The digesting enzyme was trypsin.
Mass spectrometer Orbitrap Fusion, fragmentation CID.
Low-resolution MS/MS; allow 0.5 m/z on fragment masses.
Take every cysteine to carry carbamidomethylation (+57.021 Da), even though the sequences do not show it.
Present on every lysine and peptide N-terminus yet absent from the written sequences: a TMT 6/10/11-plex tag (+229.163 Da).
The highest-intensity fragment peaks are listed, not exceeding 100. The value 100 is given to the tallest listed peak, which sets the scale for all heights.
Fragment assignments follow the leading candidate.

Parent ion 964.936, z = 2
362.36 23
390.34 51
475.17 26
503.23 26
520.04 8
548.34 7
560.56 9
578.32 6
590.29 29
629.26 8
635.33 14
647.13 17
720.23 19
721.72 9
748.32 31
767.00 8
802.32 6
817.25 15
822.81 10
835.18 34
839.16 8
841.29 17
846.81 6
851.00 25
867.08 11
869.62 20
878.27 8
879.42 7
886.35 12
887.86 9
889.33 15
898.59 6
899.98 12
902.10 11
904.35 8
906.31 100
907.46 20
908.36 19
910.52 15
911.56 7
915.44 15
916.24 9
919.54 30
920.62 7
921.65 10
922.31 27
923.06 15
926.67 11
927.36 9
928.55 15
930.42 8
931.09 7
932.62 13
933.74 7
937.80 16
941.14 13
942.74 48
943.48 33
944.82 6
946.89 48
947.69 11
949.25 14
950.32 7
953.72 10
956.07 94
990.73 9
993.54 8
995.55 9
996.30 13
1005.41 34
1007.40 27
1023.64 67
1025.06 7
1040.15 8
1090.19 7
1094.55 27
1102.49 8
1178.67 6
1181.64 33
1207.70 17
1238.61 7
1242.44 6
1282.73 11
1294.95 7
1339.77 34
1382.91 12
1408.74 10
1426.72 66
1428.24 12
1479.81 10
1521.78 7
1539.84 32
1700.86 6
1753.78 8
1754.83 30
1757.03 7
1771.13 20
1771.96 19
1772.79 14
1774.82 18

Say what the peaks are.
578.32 (y4), 635.33 (y5), 906.31 (y8), 1007.40 (y9), 1094.55 (y10), 1181.64 (y11), 1282.73 (y12), 1339.77 (y13), 1426.72 (y14), 1539.84 (y15), 390.34 (b1), 503.23 (b2), 590.29 (b3), 748.32 (b5), 922.31 (b7), 1023.64 (b8), 1207.70 (b10), 1479.81 (b13), 1754.83 (b15), 889.33 (y8-NH3), 1408.74 (y14-H2O), 1521.78 (y15-H2O), 904.35 (b7-H2O), 1102.49 (b9-H2O), 362.36 (a1), 475.17 (a2), 956.07 (parent-H2O(2+)), 907.46 (y8+i)

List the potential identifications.
  CISGTSSTPSSGQCDR | 99%

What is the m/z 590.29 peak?
The ion observed at m/z 590.29 is b3. It represents the first 3 residues (CIS), charge 1+.